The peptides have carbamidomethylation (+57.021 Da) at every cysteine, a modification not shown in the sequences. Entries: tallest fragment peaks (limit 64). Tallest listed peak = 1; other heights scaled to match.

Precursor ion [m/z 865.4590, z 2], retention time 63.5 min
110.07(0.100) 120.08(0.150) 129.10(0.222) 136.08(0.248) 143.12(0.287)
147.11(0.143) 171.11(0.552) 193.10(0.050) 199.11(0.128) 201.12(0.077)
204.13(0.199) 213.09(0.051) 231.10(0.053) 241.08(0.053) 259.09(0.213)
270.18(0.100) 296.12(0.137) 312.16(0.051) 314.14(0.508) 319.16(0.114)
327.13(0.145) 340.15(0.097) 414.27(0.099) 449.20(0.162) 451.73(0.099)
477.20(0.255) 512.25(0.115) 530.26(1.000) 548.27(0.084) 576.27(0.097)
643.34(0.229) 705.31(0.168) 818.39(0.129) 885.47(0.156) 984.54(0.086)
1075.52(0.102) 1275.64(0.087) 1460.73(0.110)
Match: GLVPTDYVEILPNDGK
Assignment confidence: very high, 99%
Other possibilities: nothing close
Elemental formula: C78H124N18O26
Calculated mass: 1728.8934 Da
Bonds covered: 9 of 15
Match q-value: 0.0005
From protein: Sorting nexin 9 (SNX9, A0A9L0SRS6)
Location: 80-95
Observed mass: 1728.903 Da
Order taken from the database: G1-L2, P4-Y7, E9-I10, P12-N13
Assigned peaks: 129.10 y1-H2O, 136.08 immonium Y, 143.12 a2, 147.11 y1, 171.11 b2, 199.11 PT internal, 204.13 y2, 270.18 b3, 296.12 PTD-H2O internal, 314.14 PTD internal, 319.16 y3, 327.13 PND internal, 477.20 PTDY internal, 512.25 y5-H2O, 530.26 y5, 576.27 PTDYV internal, 643.34 y6, 705.31 PTDYVE internal, 885.47 y8, 984.54 y9, 1460.73 y13

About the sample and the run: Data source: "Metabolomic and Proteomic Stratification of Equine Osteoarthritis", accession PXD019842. The origin of the sample is Equus caballus. Recorded for this sample: material: synovial fluid; extract: ProteoMiner depleted. Protein cleavage by trypsin. Spectrometer: Q Exactive.